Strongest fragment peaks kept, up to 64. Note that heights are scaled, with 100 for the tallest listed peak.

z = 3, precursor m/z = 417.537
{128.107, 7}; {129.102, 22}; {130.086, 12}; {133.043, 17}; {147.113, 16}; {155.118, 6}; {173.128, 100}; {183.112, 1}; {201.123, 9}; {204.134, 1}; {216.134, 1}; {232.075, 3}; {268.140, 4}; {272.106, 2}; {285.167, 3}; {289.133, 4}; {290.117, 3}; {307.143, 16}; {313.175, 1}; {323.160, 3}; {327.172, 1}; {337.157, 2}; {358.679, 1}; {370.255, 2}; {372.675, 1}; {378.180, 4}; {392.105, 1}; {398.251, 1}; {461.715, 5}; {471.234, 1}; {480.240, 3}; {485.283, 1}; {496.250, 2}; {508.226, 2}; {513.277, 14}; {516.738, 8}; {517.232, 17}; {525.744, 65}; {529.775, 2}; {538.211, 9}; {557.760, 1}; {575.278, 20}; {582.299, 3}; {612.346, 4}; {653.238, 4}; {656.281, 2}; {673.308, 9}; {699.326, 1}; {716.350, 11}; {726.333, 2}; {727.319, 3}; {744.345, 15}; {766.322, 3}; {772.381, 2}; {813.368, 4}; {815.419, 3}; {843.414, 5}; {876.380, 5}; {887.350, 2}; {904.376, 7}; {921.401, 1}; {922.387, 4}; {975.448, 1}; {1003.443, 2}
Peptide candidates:
1) TVQRIDC[+57.0215]AC[+57.0215]K (high, 99%)
Formula: C49H87N17O17S2 | Calculated mass: 1249.5907 Da | From protein: Brain tumor protein-like (LOC113508404, A0A7E5X1Z5) | Residues: 307-316 | Order not shown by the fragments: none
Explained peaks: 147.113 is y1, 307.143 is y2, 378.180 is y3, 538.211 is y4, 653.238 is y5, 766.322 is y6, 461.715 is y7^2+, 525.744 is y8^2+, 575.278 is y9^2+, 201.123 is b2, 485.283 is b4, 129.102 is y1-H2O, 130.086 is y1-NH3, 289.133 is y2-H2O, 290.117 is y2-NH3, 516.738 is y8-H2O^2+, 517.232 is y8-NH3^2+, 183.112 is b2-H2O, 173.128 is a2, 232.075 is int. C[+57.0215]A, 285.167 is int. QR, 392.105 is int. C[+57.0215]AC[+57.0215], 398.251 is int. QRI, 513.277 is int. QRID, 133.043 is imm C(cam)

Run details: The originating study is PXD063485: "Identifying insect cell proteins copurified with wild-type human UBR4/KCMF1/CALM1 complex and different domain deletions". Sample: Trichoplusia ni. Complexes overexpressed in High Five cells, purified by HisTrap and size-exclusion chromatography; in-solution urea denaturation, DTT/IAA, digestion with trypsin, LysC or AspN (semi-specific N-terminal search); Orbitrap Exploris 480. Digest: trypsin. Fragment spectra were generated by HCD and measured on Orbitrap Exploris 480.